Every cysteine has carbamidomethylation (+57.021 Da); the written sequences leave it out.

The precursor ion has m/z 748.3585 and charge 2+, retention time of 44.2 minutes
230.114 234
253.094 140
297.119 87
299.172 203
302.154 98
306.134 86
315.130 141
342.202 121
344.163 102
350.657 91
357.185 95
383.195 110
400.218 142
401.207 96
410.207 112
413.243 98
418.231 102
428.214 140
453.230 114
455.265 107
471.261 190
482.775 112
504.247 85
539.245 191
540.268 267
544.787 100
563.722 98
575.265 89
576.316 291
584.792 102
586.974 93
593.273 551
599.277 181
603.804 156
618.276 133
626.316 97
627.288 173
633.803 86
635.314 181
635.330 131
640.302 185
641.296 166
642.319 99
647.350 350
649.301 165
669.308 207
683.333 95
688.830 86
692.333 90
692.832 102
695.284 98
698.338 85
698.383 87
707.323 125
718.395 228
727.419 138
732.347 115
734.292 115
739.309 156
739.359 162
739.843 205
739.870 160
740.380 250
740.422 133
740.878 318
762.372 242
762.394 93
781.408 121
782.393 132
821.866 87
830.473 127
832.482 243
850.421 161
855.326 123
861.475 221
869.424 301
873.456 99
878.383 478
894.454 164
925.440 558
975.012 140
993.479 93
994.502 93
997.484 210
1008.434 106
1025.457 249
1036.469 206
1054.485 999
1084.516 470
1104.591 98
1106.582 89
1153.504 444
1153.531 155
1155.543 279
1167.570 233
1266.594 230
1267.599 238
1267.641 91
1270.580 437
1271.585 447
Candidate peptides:
1. TQLGAFGNNPSMMK | 99%
PTMs: none | Molecular formula: C63H102N18O20S2 | Calculated mass: 1494.6959 Da | Explained intensity: 21% | Backbone bonds with an ion: 7 of 13 | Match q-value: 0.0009
Annotation: 593.273 -> y5, 878.383 -> y8, 1153.504 -> y11, 1025.457 -> y9, 1267.599 -> y12 M+1, 230.114 -> b2, 1266.594 -> y12, 739.843 -> prec-NH3 2+, 471.261 -> b5, 739.359 -> prec-H2O 2+, 400.218 -> b4, 707.323 -> y6, 383.195 -> b4-NH3, 1008.434 -> y9-NH3, 575.265 -> y5-H2O, 633.803 -> y12 2+, 688.830 -> y13-H2O 2+

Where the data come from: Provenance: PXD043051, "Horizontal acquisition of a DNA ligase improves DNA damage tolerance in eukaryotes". Sample origin: Adineta vaga. The sample: material: whole animal soluble protein extract. Protein digestion was performed with trypsin. Instrument for these spectra: timsTOF Pro.